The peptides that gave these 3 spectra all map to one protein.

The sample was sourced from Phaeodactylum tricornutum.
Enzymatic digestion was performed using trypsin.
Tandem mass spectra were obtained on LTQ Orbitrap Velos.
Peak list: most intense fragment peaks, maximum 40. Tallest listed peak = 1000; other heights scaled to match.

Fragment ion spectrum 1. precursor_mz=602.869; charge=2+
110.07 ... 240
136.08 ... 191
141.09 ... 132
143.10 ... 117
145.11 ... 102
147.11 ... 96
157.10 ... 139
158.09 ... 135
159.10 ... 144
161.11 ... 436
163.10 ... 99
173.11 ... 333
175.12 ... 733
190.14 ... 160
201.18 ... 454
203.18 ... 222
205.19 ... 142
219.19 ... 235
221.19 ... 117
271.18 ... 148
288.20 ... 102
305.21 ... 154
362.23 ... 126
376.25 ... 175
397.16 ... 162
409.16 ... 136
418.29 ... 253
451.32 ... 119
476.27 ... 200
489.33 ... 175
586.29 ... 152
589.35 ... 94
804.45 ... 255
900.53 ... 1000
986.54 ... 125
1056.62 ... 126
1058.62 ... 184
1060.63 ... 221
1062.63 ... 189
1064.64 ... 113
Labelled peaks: 175.12 [y1], 288.20 [y2], 362.23 [b1], 476.27 [b2], 589.35 [b3], 804.45 [b5], 158.09 [y1-NH3], 271.18 [y2-NH3], 900.53 [b6-NH3], 305.21 [intact tag]
Top hit: (itraq8)-GNLTNIIR
Match confidence: 0.99

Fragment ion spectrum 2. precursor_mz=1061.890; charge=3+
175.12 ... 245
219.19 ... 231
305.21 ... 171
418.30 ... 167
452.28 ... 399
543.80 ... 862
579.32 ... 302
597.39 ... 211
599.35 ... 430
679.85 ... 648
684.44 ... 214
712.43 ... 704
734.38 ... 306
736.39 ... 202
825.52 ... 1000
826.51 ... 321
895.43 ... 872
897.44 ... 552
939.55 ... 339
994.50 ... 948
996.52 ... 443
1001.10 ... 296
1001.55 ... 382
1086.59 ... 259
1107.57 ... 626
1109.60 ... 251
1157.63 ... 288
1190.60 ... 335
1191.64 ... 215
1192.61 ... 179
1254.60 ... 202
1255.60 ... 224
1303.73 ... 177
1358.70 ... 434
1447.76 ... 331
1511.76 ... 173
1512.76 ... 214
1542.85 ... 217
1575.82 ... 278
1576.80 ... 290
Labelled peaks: 175.12 [y1], 734.38 [y6], 897.44 [y7], 996.52 [y8], 1109.60 [y9], 452.28 [b1], 599.35 [b2], 712.43 [b3], 825.52 [b4], 939.55 [b5], 1086.59 [b6], 1157.63 [b7], 1358.70 [b10], 1542.85 [b12], 684.44 [a3]
Top hit: (itraq8)-FFLINM(ox)ASGGLAGAGSLM(ox)IVYPLDYAR
Match confidence: 0.99

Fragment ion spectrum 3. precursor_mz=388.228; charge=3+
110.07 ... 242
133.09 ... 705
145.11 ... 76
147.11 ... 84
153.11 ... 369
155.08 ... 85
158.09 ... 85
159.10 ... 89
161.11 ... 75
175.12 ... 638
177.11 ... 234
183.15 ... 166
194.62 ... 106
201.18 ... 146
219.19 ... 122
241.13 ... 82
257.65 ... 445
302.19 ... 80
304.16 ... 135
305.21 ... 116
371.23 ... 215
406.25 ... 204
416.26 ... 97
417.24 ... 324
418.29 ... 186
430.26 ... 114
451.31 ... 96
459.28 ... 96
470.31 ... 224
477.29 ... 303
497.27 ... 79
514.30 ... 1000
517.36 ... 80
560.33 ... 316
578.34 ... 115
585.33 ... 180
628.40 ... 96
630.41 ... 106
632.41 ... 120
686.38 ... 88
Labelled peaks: 175.12 [y1], 304.16 [y2], 417.24 [y3], 514.30 [y4], 257.65 [y4++], 585.33 [y5], 686.38 [y6], 406.25 [b1], 477.29 [b2], 578.34 [b3], 158.09 [y1-NH3], 497.27 [y4-NH3], 459.28 [b2-H2O], 560.33 [b3-H2O], 305.21 [intact tag]
Top hit: (itraq8)-TATAPIER
Match confidence: 0.99

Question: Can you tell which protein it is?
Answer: ADP/ATP translocase (PTTT1_LOCUS19544, A0A8J9X2W8).

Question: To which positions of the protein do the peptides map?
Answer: TATAPIER (23-30), GNLTNIIR (74-81), FFLINMASGGLAGAGSLMIVYPLDYAR (112-138).

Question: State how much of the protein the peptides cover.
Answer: Sequence coverage: 43/303 residues, 14%.